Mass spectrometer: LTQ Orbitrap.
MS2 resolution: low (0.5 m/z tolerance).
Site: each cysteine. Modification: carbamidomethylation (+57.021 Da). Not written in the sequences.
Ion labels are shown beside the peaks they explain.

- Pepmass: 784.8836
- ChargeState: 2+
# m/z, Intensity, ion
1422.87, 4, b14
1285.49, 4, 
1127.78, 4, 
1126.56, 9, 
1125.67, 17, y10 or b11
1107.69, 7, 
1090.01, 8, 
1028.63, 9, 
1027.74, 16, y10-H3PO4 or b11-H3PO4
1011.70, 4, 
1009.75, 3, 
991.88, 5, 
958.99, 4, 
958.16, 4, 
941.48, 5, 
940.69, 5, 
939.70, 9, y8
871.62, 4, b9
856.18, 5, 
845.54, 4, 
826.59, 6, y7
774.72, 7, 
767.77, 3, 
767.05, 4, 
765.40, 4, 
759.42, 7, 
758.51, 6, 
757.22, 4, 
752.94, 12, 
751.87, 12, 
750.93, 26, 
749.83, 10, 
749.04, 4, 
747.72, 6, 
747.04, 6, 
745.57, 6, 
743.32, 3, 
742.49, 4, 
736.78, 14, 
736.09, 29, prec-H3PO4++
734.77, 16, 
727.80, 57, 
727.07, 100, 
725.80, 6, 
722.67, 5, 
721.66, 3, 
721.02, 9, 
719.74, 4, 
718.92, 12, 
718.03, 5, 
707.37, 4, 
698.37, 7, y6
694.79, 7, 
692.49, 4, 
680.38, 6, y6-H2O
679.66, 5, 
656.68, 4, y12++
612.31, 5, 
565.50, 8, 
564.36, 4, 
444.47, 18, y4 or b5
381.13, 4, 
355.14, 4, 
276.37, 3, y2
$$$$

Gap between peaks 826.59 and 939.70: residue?
The difference is 113.11, which corresponds to leucine or isoleucine (L/I), residue mass 113.08.

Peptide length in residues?
Residue count: 15.

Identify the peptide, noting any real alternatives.
SVASVADLKSS[Phospho]PAEK, 0.90; alternatively SVASVADLKS[Phospho]SPAEK, 0.05